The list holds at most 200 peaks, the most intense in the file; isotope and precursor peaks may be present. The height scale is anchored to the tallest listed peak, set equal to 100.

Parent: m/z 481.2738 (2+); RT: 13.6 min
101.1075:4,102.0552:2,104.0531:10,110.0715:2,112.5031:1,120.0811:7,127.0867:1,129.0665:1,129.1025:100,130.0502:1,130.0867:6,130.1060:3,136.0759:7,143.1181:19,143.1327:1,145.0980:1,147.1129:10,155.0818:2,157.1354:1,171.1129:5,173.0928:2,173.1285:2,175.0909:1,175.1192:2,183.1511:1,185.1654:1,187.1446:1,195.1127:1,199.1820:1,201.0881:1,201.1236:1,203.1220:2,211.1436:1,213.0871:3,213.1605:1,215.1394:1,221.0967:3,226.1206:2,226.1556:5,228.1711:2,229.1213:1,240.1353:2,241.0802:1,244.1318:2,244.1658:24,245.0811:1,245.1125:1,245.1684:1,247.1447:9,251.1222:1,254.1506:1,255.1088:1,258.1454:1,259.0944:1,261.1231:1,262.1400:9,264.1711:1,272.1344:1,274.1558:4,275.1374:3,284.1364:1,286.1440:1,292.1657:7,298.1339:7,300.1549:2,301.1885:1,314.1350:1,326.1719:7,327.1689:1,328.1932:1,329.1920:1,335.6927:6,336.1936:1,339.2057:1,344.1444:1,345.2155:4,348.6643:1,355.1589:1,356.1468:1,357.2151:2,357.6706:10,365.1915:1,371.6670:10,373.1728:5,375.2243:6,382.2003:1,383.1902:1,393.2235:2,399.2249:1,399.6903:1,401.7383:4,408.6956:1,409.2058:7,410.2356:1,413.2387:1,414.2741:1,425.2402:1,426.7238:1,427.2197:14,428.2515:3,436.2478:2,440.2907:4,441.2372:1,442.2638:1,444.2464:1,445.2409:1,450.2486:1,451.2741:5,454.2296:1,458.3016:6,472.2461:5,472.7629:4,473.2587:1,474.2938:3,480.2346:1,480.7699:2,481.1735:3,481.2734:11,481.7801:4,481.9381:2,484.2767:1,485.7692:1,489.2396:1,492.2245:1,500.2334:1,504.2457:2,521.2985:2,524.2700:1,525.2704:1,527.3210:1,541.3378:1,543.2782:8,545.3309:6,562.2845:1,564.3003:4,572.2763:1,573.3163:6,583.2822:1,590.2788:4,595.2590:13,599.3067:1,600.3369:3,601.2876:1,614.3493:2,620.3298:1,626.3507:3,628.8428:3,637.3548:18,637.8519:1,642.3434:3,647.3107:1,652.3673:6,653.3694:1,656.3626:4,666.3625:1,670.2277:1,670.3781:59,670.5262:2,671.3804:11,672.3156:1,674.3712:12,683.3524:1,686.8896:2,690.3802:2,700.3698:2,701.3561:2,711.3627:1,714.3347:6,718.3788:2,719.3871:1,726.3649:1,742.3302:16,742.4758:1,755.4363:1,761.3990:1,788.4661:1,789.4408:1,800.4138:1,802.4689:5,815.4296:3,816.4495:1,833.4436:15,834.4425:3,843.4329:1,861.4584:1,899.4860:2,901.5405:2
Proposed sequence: KYPDLTPK, probability 99%
Elemental formula: C45H72N10O13
Mass error: +5.2 ppm
Intensity explained: 48%
Protein: Phenylalanine--tRNA ligase beta subunit (pheT, Q6LXU2)
Stretches of unproven order: P3-D4
What each peak is:
129.1025,y1-H2O
670.3781,y6
244.1658,y2
833.4436,y7
427.2197,internal PDLT
671.3804,y6 iso1
481.2734,prec++
147.1129,y1
136.0759,immonium Y
326.1719,internal PDL
292.1657,b2
458.3016,y4
652.3673,y6-H2O
130.0867,y1-NH3
335.6927,y6++
226.1556,y2-H2O
274.1558,b2-H2O
440.2907,y4-H2O
101.1075,a1
472.7629,prec-NH3++
345.2155,y3
275.1374,b2-NH3
834.4425,y7 iso1
130.1060,y1-H2O iso1
815.4296,b7
718.3788,b6
504.2457,b4
700.3698,b6-H2O
690.3802,a6
701.3561,b6-NH3
245.1684,y2 iso1
264.1711,a2
336.1936,y6++ iso1
719.3871,b6 iso1
653.3694,y6-H2O iso1
524.2700,internal PDLTP
Probable second peptide in the scan: AVKEDVKEAVLDK, 3+, precursor 481.94. Ions: b2 171.1129, y2 262.1400, y3 375.2243, b4 428.2515, y4 474.2938, b5 543.2782, y5 545.3309, b6 642.3434, y6 674.3712, y7 802.4689, b8 899.4860, y8 901.5405

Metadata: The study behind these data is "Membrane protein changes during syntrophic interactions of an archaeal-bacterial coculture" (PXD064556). Organisms in this study: Nitratidesulfovibrio vulgaris str. Hildenborough and Methanococcus maripaludis S2. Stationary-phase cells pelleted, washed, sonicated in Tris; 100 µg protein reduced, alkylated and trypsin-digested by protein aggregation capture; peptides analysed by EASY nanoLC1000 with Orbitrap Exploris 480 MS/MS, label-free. Recorded for this sample: treatment: monoculture; material: whole cells; medium: CCMA medium, anaerobic, 37 °C; time: stationary phase. The enzyme used for digestion was trypsin. Note that the data were acquired on Orbitrap Exploris 480 with HCD fragmentation.